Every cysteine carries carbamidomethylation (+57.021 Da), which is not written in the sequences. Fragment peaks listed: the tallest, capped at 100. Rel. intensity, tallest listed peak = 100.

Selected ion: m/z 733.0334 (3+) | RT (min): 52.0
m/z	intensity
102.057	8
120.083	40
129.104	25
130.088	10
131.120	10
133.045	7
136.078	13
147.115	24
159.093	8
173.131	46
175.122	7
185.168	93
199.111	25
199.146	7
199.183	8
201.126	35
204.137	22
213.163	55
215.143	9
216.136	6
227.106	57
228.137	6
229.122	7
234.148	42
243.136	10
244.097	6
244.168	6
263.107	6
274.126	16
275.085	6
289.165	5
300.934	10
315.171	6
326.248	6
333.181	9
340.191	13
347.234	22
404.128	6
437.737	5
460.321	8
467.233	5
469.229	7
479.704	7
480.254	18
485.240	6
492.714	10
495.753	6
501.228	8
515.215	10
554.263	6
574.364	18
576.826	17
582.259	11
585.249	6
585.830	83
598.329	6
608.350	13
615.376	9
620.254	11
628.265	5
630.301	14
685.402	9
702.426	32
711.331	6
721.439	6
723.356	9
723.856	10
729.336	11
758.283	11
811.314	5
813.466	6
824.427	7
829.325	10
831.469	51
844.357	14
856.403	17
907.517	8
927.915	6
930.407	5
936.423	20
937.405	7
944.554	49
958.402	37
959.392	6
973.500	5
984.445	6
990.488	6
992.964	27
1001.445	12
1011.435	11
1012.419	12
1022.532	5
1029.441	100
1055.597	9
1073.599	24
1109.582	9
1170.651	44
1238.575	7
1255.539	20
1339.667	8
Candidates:
1) VILCNEETESDWLKFEGK - 0.99
Mods: only the fixed ones; Precursor mass error: +17.0 ppm; Share of listed intensity explained: 28%; Bond coverage: 13 of 17; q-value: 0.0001; Protein: Uncharacterized protein (BTBSAS_70123, A0A1D2LG58); Species: Brochothrix thermosphacta; Residues whose order the peaks leave open: V1-I2, N5-E7, T8-E9
Annotated peaks: y1 (147.12); y2 (204.14); y3 (333.18); y4 (480.25); y5 (608.35); y6 (721.44); y7 (907.52); y8 (1022.53); y9 (1109.58); y11 (1339.67); y14²⁺ (856.40); y15²⁺ (936.42); y16²⁺ (992.96); b2 (213.16); b3 (326.25); y1-H2O (129.10); y1-NH3 (130.09); y3-H2O (315.17); y15-NH3²⁺ (927.92); y16-NH3²⁺ (984.45); a2 (185.17); internal CNE (404.13); immonium E (102.06); immonium F (120.08); immonium C(cam) (133.05); immonium W (159.09)
Probable second peptide in the scan: SIEDHFDNAPELEQNLLSK (3+, m/z 733.70): b2 (201.13); y2 (234.15); y3 (347.23); y4 (460.32); y5 (574.36); b5 (582.26); y6 (702.43); y7 (831.47); b7 (844.36); y8 (944.55); b8 (958.40); b9 (1029.44); y9 (1073.60); y10 (1170.65); b11 (1255.54)

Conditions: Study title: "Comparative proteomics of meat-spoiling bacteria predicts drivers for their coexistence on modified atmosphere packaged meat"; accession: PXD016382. The sample: material: bacterial cells; medium: meat simulation medium; time: exponential growth phase. Digestion was done with trypsin. MS instrument: Q Exactive HF-X | fragmentation: HCD.